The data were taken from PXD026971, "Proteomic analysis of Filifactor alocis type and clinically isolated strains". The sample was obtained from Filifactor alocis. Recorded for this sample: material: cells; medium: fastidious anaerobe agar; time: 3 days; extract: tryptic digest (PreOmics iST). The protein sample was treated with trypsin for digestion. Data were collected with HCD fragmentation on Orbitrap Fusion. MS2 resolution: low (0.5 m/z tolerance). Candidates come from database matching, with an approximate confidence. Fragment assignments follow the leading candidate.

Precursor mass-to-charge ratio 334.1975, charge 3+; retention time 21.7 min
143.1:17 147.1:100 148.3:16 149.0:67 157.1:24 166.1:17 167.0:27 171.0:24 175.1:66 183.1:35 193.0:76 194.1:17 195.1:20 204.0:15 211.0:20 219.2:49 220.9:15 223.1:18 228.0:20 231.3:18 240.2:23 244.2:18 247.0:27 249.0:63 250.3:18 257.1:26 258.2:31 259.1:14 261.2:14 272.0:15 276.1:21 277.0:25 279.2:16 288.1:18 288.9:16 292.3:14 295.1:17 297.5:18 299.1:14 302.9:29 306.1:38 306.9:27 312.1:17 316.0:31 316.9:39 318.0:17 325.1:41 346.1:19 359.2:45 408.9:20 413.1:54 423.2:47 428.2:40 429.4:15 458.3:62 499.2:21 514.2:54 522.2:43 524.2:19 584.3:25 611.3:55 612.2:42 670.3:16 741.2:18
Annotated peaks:
y_1	147.1
a_2	157.1
b_4++	193.0
y_2	276.1
y_7++	408.9
b_8++	428.2
Best candidate: IAAERAIEK (80%) or anything else (20%)
Measured neutral mass: 999.571 Da